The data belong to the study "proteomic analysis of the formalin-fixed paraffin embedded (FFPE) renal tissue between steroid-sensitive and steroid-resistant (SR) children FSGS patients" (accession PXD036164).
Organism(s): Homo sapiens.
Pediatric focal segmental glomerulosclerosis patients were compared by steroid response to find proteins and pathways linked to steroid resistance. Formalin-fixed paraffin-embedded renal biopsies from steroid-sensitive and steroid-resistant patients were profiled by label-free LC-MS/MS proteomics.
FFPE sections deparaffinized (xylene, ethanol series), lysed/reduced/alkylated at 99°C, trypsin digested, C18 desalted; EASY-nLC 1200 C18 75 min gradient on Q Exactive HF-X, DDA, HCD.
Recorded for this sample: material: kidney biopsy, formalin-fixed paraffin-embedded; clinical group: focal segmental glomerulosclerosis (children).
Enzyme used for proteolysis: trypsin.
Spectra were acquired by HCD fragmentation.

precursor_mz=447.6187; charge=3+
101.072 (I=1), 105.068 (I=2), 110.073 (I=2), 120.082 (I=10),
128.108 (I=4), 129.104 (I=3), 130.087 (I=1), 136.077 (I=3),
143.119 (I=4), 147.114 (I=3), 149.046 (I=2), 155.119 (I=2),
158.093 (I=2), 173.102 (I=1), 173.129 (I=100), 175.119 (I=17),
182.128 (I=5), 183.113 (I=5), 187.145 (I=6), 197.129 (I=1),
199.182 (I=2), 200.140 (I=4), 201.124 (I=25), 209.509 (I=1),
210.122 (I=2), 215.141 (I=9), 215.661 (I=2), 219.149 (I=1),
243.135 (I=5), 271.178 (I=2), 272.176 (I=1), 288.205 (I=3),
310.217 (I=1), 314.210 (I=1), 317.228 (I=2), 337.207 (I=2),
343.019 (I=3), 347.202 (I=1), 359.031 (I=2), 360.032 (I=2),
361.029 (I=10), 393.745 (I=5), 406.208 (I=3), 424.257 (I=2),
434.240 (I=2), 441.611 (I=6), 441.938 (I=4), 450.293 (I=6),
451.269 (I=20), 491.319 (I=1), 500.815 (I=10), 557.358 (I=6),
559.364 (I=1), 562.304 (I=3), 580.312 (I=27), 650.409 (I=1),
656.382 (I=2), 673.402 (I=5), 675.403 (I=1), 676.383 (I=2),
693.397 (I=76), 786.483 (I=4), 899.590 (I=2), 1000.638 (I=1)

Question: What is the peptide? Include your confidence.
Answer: QVITLLNELK[Methyl]R
Chance of being right: 90%
Could also be: -

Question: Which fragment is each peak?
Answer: 175.119 = y1, 317.228 = y2, 215.661 = y3 2+, 559.364 = y4, 673.402 = y5, 337.207 = y5 2+, 786.483 = y6, 393.745 = y6 2+, 450.293 = y7 2+, 500.815 = y8 2+, 557.358 = y9 2+, 158.093 = y1-NH3, 271.178 = y4-H2O 2+, 656.382 = y5-NH3, 210.122 = b2-H2O, 424.257 = b4-H2O, 101.072 = a1, 200.140 = a2, 441.611 = precursor-H2O 3+, 441.938 = precursor-NH3 3+

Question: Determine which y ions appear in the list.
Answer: y1, y2, y3, y4, y5, y6, y7, y8 and y9.